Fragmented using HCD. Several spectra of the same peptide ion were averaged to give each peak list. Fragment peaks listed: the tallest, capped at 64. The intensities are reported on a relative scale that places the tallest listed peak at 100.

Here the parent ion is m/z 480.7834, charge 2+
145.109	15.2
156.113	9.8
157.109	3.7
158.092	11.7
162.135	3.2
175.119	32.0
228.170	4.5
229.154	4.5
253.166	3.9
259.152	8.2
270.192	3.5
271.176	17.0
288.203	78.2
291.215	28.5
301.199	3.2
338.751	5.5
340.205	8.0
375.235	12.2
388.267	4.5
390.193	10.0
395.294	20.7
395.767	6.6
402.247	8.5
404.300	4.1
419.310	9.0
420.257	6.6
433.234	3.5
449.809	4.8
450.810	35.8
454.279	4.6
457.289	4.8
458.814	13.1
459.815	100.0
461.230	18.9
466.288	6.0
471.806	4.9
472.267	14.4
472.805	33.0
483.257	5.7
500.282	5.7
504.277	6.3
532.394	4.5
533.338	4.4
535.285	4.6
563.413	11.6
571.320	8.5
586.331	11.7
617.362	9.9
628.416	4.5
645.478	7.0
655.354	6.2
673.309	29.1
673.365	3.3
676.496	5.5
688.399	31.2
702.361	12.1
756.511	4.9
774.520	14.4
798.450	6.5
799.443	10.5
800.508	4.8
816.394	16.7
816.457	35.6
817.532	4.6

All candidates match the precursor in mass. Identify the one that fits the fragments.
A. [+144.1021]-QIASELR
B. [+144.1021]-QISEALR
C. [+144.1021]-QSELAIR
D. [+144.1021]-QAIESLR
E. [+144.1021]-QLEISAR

D

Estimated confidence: confident
Fragment annotation: 145.109 is whole tag | 157.109 is y1-H2O | 158.092 is y1-NH3 | 175.119 is y1 | 270.192 is y2-H2O | 271.176 is y2-NH3 | 288.203 is y2 | 375.235 is y3 | 457.289 is b3 | 472.267 is p-NH3^2 | 504.277 is y4 | 586.331 is b4 | 617.362 is y5 | 655.354 is b5-H2O | 673.365 is b5 | 688.399 is y6